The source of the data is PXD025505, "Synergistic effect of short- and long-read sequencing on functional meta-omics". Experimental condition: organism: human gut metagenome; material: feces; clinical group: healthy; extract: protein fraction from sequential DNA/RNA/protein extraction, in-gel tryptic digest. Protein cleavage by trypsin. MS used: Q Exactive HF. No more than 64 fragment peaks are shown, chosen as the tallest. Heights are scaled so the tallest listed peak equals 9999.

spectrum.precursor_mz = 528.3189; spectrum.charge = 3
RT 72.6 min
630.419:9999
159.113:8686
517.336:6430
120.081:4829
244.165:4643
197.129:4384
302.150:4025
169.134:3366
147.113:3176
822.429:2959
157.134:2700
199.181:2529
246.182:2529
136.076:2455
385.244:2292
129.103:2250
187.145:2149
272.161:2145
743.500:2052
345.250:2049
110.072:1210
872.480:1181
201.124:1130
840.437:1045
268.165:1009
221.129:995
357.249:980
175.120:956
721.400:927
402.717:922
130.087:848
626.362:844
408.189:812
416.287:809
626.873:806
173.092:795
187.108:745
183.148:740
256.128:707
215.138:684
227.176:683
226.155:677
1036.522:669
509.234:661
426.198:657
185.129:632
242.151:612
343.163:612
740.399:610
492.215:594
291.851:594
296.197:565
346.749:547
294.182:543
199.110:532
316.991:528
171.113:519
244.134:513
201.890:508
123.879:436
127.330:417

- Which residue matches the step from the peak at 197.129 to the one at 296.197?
  The residue matching the gap of 99.068 is valine (V), residue mass 99.068.

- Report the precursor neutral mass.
  It is 1581.935 Da, since (m/z − 1.00728) × 3 gives that value.

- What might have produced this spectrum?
  * VPVPTGSTTLLTAVVK (0.99)

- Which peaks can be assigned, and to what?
  y6 (630.419), y5 (517.336), b2 (197.129), a2 (169.134), y1 (147.113), b9-H2O (822.429), y2 (246.182), internal LTAV (385.244), y1-H2O (129.103), internal TAV (272.161), y7 (743.500), y3 (345.250), y1-NH3 (130.087), y4 (416.287), internal PTG (256.128), internal PTGS (343.163), b3 (296.197), internal PVP (294.182)

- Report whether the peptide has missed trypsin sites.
  None present.

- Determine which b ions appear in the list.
  b2 and b3.